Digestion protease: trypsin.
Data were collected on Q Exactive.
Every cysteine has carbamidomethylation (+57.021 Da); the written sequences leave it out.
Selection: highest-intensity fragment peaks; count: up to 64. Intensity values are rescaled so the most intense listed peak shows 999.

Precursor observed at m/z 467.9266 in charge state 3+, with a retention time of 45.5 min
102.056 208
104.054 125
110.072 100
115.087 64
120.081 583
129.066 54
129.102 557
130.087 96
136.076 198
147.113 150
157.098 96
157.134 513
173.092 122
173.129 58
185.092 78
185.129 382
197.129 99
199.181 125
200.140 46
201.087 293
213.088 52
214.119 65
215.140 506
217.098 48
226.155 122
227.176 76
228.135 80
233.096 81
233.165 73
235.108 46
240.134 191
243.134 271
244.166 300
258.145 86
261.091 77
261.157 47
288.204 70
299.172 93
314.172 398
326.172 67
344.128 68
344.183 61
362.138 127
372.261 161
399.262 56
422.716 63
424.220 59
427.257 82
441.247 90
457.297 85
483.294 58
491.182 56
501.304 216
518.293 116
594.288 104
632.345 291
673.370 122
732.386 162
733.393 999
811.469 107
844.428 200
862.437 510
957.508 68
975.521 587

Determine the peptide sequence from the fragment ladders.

Converting the precursor at m/z 467.9266 (3+) to neutral mass gives 1400.758 Da.

y ladder, starting at 19.018 for water plus a proton, read from the C-terminus:
y1 147.113: +128.095 = K
y2 244.166: +97.053 = P
y3 372.261: +128.095 = K
y4 501.304: +129.043 = E
y5 632.345: +131.041 = M
y6 733.393: +101.048 = T
y7 862.437: +129.044 = E
y8 975.521: +113.084 = L/I
From the last y ion to the intact peptide (MH+): 426.24 = a gap that this step does not resolve

Series: b; read from: N-terminus; start: a proton (1.007):
b2 185.129: +184.122 = a gap consistent with A + L/I
b3 314.172: +129.043 = E
b4 427.257: +113.085 = L/I

Together the steps give <184.122>ELLETMEKPK, with each open stretch written as its mass. Mass does not tell L from I, so L stands for either.

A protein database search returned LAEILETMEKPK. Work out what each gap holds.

The gap of 184.122 is LA, calculated 184.121.
The peptide's calculated mass is 1400.759 Da.

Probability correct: 99%
Matched peaks: 102.056 imm(E), 104.054 imm(M), 129.102 y1-H2O, 130.087 y1-NH3, 147.113 y1, 157.134 a2, 173.092 internal AE-CO, 185.129 b2, 199.181 internal IL-CO, 201.087 internal AE, 215.140 internal EI-CO, 226.155 y2-H2O, 227.176 internal IL, 233.096 internal TM, 240.134 internal EK-H2O, 243.134 internal EI, 244.166 y2, 258.145 internal EK, 261.091 internal ME, 314.172 b3, 326.172 internal LET-H2O, 344.128 internal ETM-H2O, 344.183 internal LET, 362.138 internal ETM, 372.261 y3, 399.262 a4, 422.716 y7-H2O++, 427.257 b4, 483.294 y4-H2O, 491.182 internal ETME, 501.304 y4, 632.345 y5, 733.393 y6, 844.428 y7-H2O, 862.437 y7, 957.508 y8-H2O, 975.521 y8